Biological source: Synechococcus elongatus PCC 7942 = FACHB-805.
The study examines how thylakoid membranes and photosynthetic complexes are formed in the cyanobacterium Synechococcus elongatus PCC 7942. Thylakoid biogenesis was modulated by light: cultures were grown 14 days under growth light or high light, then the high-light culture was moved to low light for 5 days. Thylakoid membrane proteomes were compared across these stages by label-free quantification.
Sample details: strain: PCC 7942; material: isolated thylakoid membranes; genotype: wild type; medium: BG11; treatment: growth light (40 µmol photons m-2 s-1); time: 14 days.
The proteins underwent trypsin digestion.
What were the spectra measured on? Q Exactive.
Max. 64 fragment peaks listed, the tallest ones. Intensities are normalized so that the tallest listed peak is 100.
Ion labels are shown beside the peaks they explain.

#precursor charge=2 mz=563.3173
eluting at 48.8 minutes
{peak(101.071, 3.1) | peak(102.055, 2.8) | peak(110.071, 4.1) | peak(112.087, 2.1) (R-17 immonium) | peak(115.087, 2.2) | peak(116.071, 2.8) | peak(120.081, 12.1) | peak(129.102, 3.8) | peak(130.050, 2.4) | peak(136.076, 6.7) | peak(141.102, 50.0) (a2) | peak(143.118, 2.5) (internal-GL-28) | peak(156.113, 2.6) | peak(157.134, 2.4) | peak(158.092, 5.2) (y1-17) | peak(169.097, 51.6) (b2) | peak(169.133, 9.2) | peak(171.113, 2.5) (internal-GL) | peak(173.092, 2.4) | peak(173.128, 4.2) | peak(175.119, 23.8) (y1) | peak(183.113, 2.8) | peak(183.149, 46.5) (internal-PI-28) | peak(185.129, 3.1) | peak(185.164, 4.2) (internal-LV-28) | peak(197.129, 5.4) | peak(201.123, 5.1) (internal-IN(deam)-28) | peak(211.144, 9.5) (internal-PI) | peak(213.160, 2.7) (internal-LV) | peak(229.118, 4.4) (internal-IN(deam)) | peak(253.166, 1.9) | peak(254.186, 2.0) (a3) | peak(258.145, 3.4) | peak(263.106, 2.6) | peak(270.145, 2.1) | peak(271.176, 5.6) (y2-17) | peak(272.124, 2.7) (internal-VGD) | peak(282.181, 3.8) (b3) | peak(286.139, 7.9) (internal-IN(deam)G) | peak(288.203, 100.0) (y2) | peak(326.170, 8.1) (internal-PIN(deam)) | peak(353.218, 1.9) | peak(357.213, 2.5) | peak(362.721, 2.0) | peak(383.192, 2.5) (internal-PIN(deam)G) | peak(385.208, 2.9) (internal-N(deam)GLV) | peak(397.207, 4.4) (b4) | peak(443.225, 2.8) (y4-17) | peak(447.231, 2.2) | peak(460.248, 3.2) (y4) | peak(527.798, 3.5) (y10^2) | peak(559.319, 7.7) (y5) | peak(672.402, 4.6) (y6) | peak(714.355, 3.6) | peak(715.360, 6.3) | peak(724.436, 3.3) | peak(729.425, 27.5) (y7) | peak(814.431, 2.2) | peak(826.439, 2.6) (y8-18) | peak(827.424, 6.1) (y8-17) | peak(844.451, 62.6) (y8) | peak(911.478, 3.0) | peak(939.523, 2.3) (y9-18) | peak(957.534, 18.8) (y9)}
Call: APIN(deam)GLVGDIR - 99%
PTMs: deamidation on N4; Monoisotopic mass: 1124.6190 Da; Mass error: +1.0 ppm; Cleavages seen: 9 of 10; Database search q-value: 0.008; Observed mass: 1124.620 Da